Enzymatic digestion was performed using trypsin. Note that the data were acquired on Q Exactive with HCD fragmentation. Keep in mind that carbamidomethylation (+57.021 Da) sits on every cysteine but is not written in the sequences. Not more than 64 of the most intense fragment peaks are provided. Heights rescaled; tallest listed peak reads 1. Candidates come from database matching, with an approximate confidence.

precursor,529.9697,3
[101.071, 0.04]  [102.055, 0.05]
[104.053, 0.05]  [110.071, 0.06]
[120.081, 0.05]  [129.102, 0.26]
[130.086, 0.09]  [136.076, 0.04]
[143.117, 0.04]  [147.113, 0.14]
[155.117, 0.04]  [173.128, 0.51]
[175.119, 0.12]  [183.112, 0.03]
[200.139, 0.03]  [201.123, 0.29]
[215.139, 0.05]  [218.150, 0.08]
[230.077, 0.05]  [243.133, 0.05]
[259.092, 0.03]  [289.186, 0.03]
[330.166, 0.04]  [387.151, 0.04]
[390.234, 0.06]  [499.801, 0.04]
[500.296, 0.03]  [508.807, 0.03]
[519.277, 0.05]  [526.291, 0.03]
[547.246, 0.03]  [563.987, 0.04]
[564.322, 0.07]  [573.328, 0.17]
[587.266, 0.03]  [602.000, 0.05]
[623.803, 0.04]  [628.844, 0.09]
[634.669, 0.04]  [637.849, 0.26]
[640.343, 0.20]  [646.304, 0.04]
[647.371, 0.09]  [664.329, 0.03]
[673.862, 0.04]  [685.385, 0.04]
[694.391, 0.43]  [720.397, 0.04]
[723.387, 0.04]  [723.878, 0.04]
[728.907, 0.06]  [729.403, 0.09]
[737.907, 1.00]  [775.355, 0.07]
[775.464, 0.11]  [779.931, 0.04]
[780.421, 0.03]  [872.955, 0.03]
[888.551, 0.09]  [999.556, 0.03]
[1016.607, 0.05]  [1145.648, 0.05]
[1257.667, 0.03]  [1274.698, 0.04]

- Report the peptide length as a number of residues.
  The peptide is 14 residues long.

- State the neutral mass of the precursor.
  From (m/z − 1.00728) × 3 we get 1586.887 Da.

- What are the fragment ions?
  147.11 [y1 +K] | 218.15 [y2 +A] | 289.19 [y3 +A] | 390.23 [y4 +T] | 519.28 [y5 +E] | 647.37 [y6 +K] | 775.46 [y7 +K] | 888.55 [y8 +L] | 1016.61 [y9 +Q] | 508.81 [y9++] | 1145.65 [y10 +E] | 573.33 [y10++] | 1274.70 [y11 +E] | 637.85 [y11++] | 694.39 [y12++ +L] | 737.91 [y13++ +S] | 201.12 [b2 +IS] | 129.10 [y1-H2O] | 130.09 [y1-NH3] | 200.14 [y2-H2O] | 499.80 [y9-H2O++] | 500.30 [y9-NH3++] | 564.32 [y10-H2O++] | 1257.67 [y11-NH3] | 628.84 [y11-H2O++] | 685.39 [y12-H2O++] | 728.91 [y13-H2O++] | 183.11 [b2-H2O] | 173.13 [a2] | 215.14 [int(LE-CO)] | 243.13 [int(LE)] | 259.09 [int(EE)] | 330.17 [int(SLE)] | 387.15 [int(EEQ)] | 101.07 [Q immonium] | 102.06 [E immonium] | 729.40 [y13-H2O++ 13C]

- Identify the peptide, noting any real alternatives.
  1) ISLEEQLKKETAAK (near certain, 99%)

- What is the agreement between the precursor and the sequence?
  Since the calculated m/z is 529.9699, the error works out to -0.4 ppm.

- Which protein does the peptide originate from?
  Rab GTPase-binding effector protein 1 (RABEP1, Q15276), residues 777 to 790.

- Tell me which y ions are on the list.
  y1, y2, y3, y4, y5, y6, y7, y8, y9, y10, y11, y12 and y13.